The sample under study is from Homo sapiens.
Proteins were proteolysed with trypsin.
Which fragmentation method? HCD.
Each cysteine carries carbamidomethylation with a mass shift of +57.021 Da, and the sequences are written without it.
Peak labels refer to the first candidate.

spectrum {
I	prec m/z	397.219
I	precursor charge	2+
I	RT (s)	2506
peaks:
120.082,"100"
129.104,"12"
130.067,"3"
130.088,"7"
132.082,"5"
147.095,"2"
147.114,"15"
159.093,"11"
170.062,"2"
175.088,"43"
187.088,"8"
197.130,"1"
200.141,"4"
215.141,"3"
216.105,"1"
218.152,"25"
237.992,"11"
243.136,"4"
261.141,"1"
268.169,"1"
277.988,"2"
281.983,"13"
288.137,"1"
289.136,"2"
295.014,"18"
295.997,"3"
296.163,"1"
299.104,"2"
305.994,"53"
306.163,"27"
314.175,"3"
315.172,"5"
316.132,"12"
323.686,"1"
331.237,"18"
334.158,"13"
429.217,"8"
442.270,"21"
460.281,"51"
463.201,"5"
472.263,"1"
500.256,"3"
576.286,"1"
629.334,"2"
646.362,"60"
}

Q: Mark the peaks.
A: 147.114 [y1 +K]; 218.152 [y2 +A]; 331.237 [y3 +L]; 460.281 [y4 +E]; 646.362 [y5 +W]; 323.686 [y5^2]; 334.158 [b2 +FW]; 463.201 [b3 +E]; 576.286 [b4 +L]; 129.104 [y1-H2O]; 130.088 [y1-NH3]; 200.141 [y2-H2O]; 442.270 [y4-H2O]; 629.334 [y5-NH3]; 315.172 [y5-NH3^2]; 306.163 [a2]; 215.141 [internal-EL-CO]; 243.136 [internal-EL]; 288.137 [internal-WE-CO]; 296.163 [internal-ELA-H2O]; 314.175 [internal-ELA]; 316.132 [internal-WE]; 429.217 [internal-WEL]; 500.256 [internal-WELA]; 120.082 [immonium F]; 159.093 [immonium W]

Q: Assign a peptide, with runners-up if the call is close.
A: FWELAK
Probability: 99%